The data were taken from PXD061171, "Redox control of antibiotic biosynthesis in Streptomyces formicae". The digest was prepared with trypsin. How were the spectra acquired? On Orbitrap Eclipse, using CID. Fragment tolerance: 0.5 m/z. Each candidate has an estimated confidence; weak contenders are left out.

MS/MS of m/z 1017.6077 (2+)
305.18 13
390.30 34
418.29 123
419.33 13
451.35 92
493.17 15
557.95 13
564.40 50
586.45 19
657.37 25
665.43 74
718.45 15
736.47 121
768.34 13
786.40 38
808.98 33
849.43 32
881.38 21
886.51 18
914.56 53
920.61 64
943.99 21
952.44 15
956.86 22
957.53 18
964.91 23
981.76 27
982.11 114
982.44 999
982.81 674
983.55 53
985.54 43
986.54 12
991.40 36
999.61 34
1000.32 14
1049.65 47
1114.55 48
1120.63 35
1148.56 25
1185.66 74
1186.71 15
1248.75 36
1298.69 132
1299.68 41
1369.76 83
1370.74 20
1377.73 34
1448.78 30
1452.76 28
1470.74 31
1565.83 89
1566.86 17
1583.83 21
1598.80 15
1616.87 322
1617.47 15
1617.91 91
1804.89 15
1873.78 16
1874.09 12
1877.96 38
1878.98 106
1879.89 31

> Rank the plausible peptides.
[TMTpro]-LPAAEQAEAIATIK[TMTpro]
Conf.: high

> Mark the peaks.
1616.87,y13
1298.69,b10
418.29,b1
736.47,y4
451.35,y1
1565.83,b13-H2O
1369.76,b11
665.43,y3
1185.66,b9
920.61,y6
914.56,b6
564.40,y2
1114.55,b8
1049.65,y7
985.54,b7
1299.68,b10 13C
786.40,b5
1248.75,y9
1120.63,y8
390.30,a1
1377.73,y10
808.98,y13^2
849.43,y5
1470.74,b12
1448.78,y11
1452.76,b12-H2O
657.37,b4
1583.83,b13
1370.74,b11 13C
1186.71,b9 13C
718.45,y4-H2O
419.33,b1 13C
986.54,b7 13C

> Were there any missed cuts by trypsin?
No site was missed.

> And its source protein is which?
Aminopeptidase (KY5_1803c, A0A291Q4Z8), residues 431 to 444.

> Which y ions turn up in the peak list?
y1, y2, y3, y4, y5, y6, y7, y8, y9, y10, y11 and y13.

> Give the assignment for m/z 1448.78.
The peak at m/z 1448.78 is the ion y11, which here means the last 11 residues (AEQAEAIATIK), charge 1+.